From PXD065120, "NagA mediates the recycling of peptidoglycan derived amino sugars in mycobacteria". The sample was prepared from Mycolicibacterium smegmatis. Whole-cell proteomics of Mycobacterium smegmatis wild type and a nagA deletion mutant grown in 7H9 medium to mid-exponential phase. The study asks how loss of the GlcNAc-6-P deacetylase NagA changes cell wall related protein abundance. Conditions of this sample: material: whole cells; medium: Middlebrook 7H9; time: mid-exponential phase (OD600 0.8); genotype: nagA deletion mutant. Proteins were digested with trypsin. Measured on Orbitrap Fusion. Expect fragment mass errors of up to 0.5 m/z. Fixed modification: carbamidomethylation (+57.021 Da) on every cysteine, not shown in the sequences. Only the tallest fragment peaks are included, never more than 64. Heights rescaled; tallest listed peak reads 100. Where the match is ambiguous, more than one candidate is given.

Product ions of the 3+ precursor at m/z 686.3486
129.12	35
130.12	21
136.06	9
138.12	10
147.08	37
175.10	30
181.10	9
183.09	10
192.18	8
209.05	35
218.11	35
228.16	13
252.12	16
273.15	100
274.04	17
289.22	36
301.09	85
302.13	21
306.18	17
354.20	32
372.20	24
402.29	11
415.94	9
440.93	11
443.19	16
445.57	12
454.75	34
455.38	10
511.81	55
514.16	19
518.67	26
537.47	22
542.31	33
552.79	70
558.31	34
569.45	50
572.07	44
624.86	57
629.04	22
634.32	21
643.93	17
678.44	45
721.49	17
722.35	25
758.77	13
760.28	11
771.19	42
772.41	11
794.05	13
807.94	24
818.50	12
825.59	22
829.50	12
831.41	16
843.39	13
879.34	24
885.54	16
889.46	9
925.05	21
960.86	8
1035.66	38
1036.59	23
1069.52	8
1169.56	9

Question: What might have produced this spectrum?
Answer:
1) HYAAVGGDHNPIHTNAIAAK (99%)

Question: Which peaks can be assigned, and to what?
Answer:
  129.12 y1-18
  136.06 Y immonium
  147.08 y1
  218.11 y2
  273.15 a2
  289.22 y3
  301.09 b2
  354.20 b3-18
  372.20 b3
  402.29 y4
  443.19 b4
  454.75 b9^2
  511.81 b10^2
  518.67 y10^2
  542.31 b5
  552.79 b16^3
  643.93 y12^2
  758.77 y15^2
  807.94 y16^2
  825.59 y8
  843.39 y17^2
  879.34 y18^2
  960.86 y19^2
  1035.66 y10
  1036.59 y10 M+1

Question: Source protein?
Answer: MaoC-like dehydratase (MSMEI_0364, I7F5F7), residues 188 to 207.

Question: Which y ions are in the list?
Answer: y1, y2, y3, y4, y8, y10, y12, y15, y16, y17, y18 and y19.